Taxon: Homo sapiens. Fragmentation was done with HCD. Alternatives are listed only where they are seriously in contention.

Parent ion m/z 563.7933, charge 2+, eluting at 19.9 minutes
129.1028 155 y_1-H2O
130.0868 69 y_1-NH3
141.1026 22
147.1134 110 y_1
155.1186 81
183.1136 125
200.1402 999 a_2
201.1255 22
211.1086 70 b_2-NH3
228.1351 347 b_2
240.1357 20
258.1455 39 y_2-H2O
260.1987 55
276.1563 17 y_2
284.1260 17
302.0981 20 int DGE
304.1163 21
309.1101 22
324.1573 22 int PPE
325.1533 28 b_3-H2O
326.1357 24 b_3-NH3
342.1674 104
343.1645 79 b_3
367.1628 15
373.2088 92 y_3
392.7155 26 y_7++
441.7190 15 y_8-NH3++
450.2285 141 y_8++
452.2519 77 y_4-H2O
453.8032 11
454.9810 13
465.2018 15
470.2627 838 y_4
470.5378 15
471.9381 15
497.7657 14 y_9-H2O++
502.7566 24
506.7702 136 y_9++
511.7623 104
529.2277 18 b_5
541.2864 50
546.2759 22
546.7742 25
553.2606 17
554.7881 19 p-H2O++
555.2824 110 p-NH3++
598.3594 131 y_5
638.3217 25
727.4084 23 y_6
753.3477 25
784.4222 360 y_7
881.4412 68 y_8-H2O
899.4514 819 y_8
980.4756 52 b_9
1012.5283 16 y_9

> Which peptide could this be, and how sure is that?
NLDGEKPPEK (secure)

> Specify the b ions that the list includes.
b2, b3, b5 and b9.

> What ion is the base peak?
The peak at m/z 200.1402 is a_2: the first 2 residues (NL), charge 1+, minus CO.

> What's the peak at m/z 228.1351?
Peak at m/z 228.1351, assigned b_2: the first 2 residues (NL), charge 1+.

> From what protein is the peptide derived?
Ras-related protein Rab-27B (RAB27B, O00194), residues 205 to 214.